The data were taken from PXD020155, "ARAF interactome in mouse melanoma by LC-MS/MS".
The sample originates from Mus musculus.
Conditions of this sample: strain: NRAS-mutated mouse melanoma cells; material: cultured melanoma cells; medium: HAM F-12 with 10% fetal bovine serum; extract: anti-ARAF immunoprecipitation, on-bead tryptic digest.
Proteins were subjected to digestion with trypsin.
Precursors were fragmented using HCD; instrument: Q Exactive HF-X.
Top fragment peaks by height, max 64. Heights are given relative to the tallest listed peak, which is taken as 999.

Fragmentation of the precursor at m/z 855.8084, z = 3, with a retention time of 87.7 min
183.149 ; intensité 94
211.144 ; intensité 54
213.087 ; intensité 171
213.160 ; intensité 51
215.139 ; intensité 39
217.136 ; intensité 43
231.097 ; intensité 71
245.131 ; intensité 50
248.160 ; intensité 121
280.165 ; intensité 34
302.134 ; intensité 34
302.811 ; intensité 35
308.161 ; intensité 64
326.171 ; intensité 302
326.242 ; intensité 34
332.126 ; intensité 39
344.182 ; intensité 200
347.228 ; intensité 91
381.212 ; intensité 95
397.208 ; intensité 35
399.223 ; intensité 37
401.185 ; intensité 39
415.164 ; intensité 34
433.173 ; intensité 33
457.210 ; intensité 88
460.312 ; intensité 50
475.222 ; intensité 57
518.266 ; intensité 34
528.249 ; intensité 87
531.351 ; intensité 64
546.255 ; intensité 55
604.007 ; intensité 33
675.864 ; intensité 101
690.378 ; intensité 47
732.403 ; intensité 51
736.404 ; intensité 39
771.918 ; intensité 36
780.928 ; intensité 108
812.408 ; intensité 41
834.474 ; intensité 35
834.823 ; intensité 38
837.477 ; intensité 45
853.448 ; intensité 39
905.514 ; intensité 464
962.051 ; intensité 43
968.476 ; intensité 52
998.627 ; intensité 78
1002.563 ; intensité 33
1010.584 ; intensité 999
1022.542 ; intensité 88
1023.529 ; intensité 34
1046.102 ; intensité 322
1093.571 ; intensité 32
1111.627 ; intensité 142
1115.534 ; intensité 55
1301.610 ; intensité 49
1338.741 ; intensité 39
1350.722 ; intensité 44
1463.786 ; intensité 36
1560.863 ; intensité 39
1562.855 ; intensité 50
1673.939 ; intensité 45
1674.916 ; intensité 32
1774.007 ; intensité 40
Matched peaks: 183.149 int PI-CO | 211.144 int PI | 213.087 b2-H2O | 213.160 int IV | 215.139 int TL | 217.136 int LM-CO | 231.097 b2 | 245.131 int LM | 248.160 y2 | 326.171 b3-H2O | 344.182 b3 | 347.228 y3 | 457.210 b4-H2O | 460.312 y4 | 475.222 b4 | 518.266 a5 | 528.249 b5-H2O | 531.351 y5 | 546.255 b5 | 853.448 b8 | 905.514 y17^2+ | 962.051 y18^2+ | 998.627 y10 | 1010.584 y19^2+ | 1046.102 y20^2+ | 1111.627 y21^2+
Candidate sequences: {"ETLMAPIPFARPQDLGPTVAIVTK": 0.99}
Formula: C117H193N29O33S; Calculated monoisotopic mass: 2564.4036 Da; Precursor error: -0.1 ppm; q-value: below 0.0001; Observed mass: 2564.403 Da; Stretches of unproven order: E1-T2, F9-D14, L15-V19, T23-K24